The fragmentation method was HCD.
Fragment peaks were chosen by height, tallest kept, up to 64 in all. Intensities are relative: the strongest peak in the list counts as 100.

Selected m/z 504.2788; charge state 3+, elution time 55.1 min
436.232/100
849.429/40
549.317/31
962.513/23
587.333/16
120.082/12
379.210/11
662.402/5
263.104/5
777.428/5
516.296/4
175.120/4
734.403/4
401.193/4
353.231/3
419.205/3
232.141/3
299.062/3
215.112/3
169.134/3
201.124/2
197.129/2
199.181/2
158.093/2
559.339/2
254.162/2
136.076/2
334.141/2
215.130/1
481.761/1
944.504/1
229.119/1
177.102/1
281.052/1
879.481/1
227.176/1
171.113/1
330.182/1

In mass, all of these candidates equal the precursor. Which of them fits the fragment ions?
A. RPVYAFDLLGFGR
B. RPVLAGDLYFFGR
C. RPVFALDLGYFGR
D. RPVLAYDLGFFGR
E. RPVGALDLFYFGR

Pick A, RPVYAFDLLGFGR.

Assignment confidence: confident, 99%
Fragment annotation:
ion	m/z
immonium F	120.082
immonium Y	136.076
y1-NH3	158.093
int. PV-CO	169.134
int. LG	171.113
y1	175.120
int. PV	197.129
int. LL-CO	199.181
int. DL-CO	201.124
y2-NH3	215.112
int. LL	227.176
int. DL	229.119
y2	232.141
b2	254.162
int. FD	263.104
int. AFD	334.141
b3	353.231
y3	379.210
y4-NH3	419.205
y4	436.232
b8²⁺	481.761
b4	516.296
y5	549.317
a5	559.339
b5	587.333
y6	662.402
b6	734.403
y7	777.428
b7	849.429
b8-H2O	944.504
b8	962.513